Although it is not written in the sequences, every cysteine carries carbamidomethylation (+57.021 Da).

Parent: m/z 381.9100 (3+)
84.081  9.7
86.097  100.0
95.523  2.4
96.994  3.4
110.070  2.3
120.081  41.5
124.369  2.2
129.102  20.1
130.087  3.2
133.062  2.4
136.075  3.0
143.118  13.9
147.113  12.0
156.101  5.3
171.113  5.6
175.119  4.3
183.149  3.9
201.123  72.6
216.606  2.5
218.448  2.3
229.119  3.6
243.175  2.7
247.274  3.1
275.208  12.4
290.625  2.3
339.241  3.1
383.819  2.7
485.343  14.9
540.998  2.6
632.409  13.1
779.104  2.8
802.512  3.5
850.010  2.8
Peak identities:
147.113 → y1
275.208 → y2
485.343 → y4
243.175 → y4++
632.409 → y5
802.512 → y7
229.119 → b2
129.102 → y1-H2O
130.087 → y1-NH3
201.123 → a2
143.118 → int. LG-CO
171.113 → int. LG
84.081 → immonium K-NH3
86.097 → immonium L/I
120.081 → immonium F
Peptide candidates:
  DILGIFPIKK (confidence 99%)
Chemical formula: C56H94N12O13
Monoisotopic mass: 1142.7063 Da
Explained intensity: 86%
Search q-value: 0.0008
Protein match: Very-long-chain (3R)-3-hydroxyacyl-CoA dehydratase 4 (HACD4, Q5VWC8)
Protein positions: 220-229
Protein's organism: Homo sapiens

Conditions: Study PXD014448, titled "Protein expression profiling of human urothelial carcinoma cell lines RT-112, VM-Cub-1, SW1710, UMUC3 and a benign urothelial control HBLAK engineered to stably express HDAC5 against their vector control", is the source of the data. The sample under study is from Homo sapiens. Sample details: strain: HBLAK; material: cultured cells; genotype: empty vector control; health: benign urothelial; medium: CnT-Prime epithelial culture medium. Enzyme: trypsin. Tandem mass spectra were obtained on Q Exactive by means of HCD fragmentation.